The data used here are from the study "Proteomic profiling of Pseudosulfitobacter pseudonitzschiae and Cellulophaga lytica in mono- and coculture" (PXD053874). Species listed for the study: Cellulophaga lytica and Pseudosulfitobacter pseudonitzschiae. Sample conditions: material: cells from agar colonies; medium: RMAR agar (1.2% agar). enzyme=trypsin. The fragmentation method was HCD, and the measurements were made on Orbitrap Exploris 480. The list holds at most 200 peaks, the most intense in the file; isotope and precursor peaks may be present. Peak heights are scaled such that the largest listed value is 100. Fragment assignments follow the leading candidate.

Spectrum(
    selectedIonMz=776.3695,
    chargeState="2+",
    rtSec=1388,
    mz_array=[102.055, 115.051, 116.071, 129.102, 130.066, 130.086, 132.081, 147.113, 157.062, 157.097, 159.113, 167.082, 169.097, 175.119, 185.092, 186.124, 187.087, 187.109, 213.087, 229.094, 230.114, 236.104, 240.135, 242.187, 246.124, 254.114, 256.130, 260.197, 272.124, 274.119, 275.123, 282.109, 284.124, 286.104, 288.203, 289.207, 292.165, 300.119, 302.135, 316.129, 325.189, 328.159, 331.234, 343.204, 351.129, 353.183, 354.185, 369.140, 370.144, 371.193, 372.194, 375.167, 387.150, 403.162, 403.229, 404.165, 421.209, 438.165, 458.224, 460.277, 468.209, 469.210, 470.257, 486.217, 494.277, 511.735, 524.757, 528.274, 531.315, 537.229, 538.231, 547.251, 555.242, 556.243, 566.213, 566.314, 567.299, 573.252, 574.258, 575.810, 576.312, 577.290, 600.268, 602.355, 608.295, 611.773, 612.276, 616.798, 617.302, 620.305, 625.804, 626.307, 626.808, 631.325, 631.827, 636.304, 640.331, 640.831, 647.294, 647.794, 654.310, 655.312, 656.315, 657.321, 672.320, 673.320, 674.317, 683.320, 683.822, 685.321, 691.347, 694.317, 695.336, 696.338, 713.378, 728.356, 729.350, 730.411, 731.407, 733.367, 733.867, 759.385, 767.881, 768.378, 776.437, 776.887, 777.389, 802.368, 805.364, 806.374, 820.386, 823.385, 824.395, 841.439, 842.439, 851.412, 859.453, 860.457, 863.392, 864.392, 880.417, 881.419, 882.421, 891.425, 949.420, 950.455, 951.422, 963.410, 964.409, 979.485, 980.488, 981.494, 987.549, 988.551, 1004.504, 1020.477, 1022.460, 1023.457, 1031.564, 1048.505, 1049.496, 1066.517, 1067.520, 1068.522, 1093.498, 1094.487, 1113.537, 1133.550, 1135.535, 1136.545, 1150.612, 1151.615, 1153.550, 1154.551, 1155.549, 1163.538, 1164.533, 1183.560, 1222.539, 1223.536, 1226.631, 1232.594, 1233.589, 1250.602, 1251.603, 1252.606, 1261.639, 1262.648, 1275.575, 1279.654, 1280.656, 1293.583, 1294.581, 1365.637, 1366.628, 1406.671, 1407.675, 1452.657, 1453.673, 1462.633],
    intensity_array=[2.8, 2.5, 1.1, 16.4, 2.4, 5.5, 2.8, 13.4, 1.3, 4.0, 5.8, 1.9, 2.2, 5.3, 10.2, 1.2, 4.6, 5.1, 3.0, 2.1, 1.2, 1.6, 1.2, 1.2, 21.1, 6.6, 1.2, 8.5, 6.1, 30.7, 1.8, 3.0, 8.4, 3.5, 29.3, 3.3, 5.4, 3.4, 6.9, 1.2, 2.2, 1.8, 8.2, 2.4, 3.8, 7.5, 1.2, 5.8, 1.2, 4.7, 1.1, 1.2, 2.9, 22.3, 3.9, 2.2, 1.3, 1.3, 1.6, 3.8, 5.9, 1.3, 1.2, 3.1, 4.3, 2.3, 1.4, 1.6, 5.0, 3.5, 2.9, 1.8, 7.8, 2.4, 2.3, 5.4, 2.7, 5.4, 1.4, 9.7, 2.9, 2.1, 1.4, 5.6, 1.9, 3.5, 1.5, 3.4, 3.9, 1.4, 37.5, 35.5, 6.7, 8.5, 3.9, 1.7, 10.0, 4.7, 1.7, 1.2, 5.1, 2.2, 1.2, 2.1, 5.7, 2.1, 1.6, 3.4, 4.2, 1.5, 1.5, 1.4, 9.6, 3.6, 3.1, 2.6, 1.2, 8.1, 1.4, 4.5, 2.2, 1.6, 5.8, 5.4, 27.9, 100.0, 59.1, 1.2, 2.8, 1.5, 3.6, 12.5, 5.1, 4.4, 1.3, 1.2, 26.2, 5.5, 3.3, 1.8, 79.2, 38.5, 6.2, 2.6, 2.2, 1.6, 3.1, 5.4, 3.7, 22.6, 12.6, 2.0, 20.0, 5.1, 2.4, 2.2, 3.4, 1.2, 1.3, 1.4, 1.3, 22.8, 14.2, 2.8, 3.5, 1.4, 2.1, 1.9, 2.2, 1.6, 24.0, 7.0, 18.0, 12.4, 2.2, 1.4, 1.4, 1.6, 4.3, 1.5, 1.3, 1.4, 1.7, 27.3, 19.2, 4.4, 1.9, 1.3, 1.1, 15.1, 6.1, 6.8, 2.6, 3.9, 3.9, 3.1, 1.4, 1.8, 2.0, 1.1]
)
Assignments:
102.055 imm E
129.102 int. VG-28
157.097 int. VG
159.113 a2
167.082 int. PS-18
169.097 b2-18
175.119 y1
185.092 int. PS
187.109 b2
213.087 int. DP
254.114 int. PSS-18
272.124 int. PSS
282.109 int. SDP-18
284.124 b3-18
288.203 y2
289.207 y2 isotope
300.119 int. SDP
302.135 b3
371.193 int. PSSV
372.194 int. PSSV isotope
387.150 int. SDPS
403.229 y3
458.224 a5
468.209 b5-18
469.210 b5-18 isotope
486.217 b5
524.757 y9-18(2+)
555.242 b6-18
556.243 b6-18 isotope
573.252 b6
574.258 b6 isotope
616.798 y11-18(2+)
617.302 y11-18(2+) isotope
625.804 y11(2+)
626.307 y11(2+) isotope
626.808 y11(2+) 2nd isotope
654.310 b7-18
655.312 b7-18 isotope
656.315 b7-18 2nd isotope
672.320 b7
673.320 b7 isotope
683.320 y12(2+)
683.822 y12(2+) isotope
695.336 y5
696.338 y5 isotope
863.392 y7-17
864.392 y7-17 isotope
880.417 y7
881.419 y7 isotope
882.421 y7 2nd isotope
979.485 y8
980.488 y8 isotope
981.494 y8 2nd isotope
1048.505 y9-18
1066.517 y9
1067.520 y9 isotope
1068.522 y9 2nd isotope
1135.535 y10-18
1136.545 y10-18 isotope
1153.550 y10
1154.551 y10 isotope
1155.549 y10 2nd isotope
1232.594 y11-18
1233.589 y11-18 isotope
1250.602 y11
1251.603 y11 isotope
1252.606 y11 2nd isotope
1365.637 y12
1452.657 y13
Peptide: VSDPSSVGQEYDLR
Posterior probability: 99%
Modified residues: none; Chemical formula: C65H102N18O26; Calculated monoisotopic mass: 1550.7213 Da; Error: +2.0 ppm; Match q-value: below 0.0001; Source protein: TonB-dependent receptor plug (Celly_0153, F0RGG3); Position in protein: 113-126; Organism: Cellulophaga lytica